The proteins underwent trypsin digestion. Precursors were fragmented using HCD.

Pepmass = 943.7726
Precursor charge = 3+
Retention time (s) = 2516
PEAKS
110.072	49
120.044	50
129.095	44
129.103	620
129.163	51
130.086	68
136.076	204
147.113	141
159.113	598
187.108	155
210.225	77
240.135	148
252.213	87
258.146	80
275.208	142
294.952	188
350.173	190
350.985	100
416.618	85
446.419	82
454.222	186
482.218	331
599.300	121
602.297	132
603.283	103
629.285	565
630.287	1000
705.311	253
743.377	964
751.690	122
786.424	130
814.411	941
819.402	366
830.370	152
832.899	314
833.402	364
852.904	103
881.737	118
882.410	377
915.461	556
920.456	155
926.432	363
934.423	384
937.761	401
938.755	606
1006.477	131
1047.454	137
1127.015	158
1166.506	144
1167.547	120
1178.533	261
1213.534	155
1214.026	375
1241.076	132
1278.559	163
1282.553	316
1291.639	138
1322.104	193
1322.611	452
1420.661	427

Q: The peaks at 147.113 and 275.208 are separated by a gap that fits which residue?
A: Peak-to-peak difference 128.095; matches lysine (K), residue mass 128.095.

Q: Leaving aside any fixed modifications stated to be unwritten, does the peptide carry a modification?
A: No reportable modification.

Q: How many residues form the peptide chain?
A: A total of 23 residues.

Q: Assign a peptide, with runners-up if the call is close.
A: SVYIDARDEELEKDTMDNWDEKK [confident, 99%]

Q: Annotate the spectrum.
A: 129.10 is y1-H2O, 130.09 is y1-NH3, 136.08 is Y immonium, 147.11 is y1, 159.11 is a2, 187.11 is b2, 275.21 is y2, 350.17 is b3, 705.31 is y11(2+), 819.40 is y6, 881.74 is y21(3+), 882.41 is y14-NH3(2+), 920.46 is b8, 934.42 is y7, 937.76 is precursor-H2O(3+), 1047.45 is y8-H2O, 1166.51 is y9, 1178.53 is b10, 1213.53 is b20(2+), 1214.03 is b20(2+) M+1, 1291.64 is b11, 1322.10 is y21(2+), 1322.61 is y21(2+) M+1, 1420.66 is b12